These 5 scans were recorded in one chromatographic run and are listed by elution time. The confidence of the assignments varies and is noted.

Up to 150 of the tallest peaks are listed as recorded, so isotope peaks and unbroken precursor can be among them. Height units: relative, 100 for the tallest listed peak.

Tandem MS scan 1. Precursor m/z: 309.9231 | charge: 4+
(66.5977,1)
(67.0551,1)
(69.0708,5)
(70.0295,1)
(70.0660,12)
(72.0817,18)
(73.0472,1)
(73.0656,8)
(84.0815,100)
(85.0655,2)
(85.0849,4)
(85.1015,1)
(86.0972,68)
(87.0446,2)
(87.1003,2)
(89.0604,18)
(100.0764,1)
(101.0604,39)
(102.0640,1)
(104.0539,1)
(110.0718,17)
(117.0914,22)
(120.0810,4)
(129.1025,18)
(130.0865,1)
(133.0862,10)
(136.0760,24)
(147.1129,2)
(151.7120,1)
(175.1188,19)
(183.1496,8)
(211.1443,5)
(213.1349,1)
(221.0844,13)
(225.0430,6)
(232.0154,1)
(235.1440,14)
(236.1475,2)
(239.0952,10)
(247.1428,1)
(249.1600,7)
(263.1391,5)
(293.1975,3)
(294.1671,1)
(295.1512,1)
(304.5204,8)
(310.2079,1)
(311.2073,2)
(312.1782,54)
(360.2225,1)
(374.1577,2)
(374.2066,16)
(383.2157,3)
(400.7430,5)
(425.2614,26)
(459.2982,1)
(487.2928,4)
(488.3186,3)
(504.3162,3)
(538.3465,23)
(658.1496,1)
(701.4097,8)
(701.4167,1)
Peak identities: no assignments
Matches: unassigned

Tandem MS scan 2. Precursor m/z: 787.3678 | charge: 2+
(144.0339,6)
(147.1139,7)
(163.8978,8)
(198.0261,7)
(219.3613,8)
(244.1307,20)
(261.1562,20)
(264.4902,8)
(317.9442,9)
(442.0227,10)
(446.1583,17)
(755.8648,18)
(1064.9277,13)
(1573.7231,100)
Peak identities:
ion	m/z
y1	147.11
y2-NH3	244.13
y2	261.16
b4	446.16
prec	1573.72
Matches:
1. SNDELGHM[Oxidation]QTAINK 60%
2. other 40%

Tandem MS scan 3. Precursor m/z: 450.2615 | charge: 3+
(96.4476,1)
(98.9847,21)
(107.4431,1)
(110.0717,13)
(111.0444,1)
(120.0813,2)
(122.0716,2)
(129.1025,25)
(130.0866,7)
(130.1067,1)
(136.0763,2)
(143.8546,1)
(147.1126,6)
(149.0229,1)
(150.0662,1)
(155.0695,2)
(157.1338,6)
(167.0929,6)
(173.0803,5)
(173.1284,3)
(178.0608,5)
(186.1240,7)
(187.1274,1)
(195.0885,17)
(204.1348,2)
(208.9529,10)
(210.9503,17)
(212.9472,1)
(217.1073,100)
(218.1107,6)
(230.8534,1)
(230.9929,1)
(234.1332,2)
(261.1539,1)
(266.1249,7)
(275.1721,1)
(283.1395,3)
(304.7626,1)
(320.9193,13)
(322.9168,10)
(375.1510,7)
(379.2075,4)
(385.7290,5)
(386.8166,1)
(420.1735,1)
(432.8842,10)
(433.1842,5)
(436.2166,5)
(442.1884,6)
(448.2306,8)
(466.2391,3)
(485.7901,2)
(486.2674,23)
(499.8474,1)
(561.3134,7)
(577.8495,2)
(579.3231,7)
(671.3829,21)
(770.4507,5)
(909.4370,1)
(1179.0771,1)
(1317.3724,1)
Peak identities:
ion	m/z
H immonium	110.07
y1-H2O	129.10
y1-NH3	130.09
y1-H2O isotope	130.11
y1	147.11
a2	167.09
y2-H2O	186.12
y2-H2O isotope	187.13
b2	195.09
y2	204.13
b3	266.12
y3	275.17
int(PNA)	283.14
b4	379.21
y8++	385.73
b5-H2O	448.23
b5	466.24
y10++	485.79
y5	486.27
b6-H2O	561.31
y12++	577.85
b6	579.32
y7	671.38
y8	770.45
Matches:
1. GHALSIVGKPNAGK 99%
Modified residues: none; Mass error: +0.3 ppm; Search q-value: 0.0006

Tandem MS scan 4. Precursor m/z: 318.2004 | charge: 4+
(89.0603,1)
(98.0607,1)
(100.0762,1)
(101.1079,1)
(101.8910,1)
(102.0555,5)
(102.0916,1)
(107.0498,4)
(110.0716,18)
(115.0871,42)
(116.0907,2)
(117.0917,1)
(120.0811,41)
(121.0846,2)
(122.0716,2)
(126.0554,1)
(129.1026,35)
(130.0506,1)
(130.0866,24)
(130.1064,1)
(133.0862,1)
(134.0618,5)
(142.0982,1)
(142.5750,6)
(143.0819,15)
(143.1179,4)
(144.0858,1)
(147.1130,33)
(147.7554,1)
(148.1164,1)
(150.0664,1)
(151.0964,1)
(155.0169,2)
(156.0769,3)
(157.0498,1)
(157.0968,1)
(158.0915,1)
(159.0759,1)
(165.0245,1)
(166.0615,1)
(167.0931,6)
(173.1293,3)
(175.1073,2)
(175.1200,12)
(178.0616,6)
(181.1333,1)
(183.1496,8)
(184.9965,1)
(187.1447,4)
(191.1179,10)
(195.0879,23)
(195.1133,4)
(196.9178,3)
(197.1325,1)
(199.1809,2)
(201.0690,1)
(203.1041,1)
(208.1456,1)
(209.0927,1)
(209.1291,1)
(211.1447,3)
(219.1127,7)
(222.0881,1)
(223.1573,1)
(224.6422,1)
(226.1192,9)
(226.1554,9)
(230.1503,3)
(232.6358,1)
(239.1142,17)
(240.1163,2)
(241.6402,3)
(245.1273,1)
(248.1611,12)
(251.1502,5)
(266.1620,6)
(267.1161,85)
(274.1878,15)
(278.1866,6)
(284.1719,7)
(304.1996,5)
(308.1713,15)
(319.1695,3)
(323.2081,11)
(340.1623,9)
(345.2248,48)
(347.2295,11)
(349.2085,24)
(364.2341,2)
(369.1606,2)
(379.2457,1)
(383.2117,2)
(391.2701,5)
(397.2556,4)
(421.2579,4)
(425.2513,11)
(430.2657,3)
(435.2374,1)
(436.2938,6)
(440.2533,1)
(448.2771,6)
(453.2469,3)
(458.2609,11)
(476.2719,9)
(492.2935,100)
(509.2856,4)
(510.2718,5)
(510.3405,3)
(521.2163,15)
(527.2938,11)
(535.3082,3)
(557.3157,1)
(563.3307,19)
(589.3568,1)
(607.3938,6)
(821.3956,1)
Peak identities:
ion	m/z
K immonium	101.11
H immonium	110.07
y1-H2O	129.10
y1-NH3	130.09
y1-H2O isotope	130.11
y1	147.11
y1 isotope	148.12
a2	167.09
b2	195.09
y2-H2O	266.16
y2	284.17
y5++	304.20
b3	308.17
y3-H2O	379.25
y3	397.26
b4	421.26
y4	510.34
y5	607.39
Matches:
1. GHLLNKPLLHK 99%
Modified residues: none; Mass error: +0.6 ppm; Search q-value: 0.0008

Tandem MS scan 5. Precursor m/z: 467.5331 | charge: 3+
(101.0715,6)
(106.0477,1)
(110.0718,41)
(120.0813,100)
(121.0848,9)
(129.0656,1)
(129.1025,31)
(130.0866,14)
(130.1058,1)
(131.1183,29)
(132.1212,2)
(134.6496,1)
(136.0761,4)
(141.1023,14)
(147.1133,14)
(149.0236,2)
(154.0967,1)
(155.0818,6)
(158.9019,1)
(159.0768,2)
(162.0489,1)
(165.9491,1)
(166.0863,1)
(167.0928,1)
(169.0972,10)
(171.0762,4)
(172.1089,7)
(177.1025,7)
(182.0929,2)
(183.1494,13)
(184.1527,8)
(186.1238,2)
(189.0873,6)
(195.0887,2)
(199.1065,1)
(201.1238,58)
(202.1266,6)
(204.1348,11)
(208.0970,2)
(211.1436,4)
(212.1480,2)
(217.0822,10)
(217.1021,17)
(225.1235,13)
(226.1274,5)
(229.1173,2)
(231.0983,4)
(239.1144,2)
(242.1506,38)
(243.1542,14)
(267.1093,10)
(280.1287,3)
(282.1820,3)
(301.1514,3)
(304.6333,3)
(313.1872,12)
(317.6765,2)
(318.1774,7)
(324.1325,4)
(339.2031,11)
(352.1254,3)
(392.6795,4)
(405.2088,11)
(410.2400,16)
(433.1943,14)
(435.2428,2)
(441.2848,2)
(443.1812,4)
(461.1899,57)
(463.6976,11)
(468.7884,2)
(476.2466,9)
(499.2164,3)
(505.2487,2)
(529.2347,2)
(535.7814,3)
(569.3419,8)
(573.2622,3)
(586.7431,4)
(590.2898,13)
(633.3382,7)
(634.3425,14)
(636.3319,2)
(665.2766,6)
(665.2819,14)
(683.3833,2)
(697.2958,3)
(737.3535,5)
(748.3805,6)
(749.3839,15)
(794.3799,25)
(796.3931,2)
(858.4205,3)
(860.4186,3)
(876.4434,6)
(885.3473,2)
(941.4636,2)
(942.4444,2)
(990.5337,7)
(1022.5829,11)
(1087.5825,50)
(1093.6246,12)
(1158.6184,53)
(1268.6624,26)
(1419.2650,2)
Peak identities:
ion	m/z
y1-H2O	129.10
y1-NH3	130.09
y1-H2O isotope	130.11
y1	147.11
a2	201.12
a2 isotope	202.13
b2	229.12
y3	435.24
y7++	443.18
b6	573.26
y10++	586.74
y5	697.30
y7	885.35
Matches:
1. DLTDAGMM[Oxidation]DC[Carbamidomethyl]KK 80%
2. DLTDAGM[Oxidation]MDC[Carbamidomethyl]KK 5%
The site of the modification is ambiguous.
Likely interfering peptide: HEGHFGFNASNGK/3 at m/z 467.88, with y2 204.13, b2 267.11, y3 318.18, b3 324.13, y4 405.21, b4 461.19, y5 476.25, y6 590.29, b6 665.28, y7 737.35, y8 794.38

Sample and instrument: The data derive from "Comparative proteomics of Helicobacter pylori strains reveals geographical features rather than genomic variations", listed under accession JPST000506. The study profiles the whole proteomes of 7 Helicobacter pylori strains by LC-MS/MS. It searches the data against a non-redundant tryptic peptide database built from 52 sequenced H. pylori genomes, so that strains without a sequenced genome can also be analysed. Strains are clustered by proteome profile and compared with genome-based clustering, and phosphorylation sites are identified. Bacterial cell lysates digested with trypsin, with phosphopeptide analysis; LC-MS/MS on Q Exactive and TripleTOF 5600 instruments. Sample details: organism: Helicobacter pylori. Enzymatic digestion was performed using trypsin.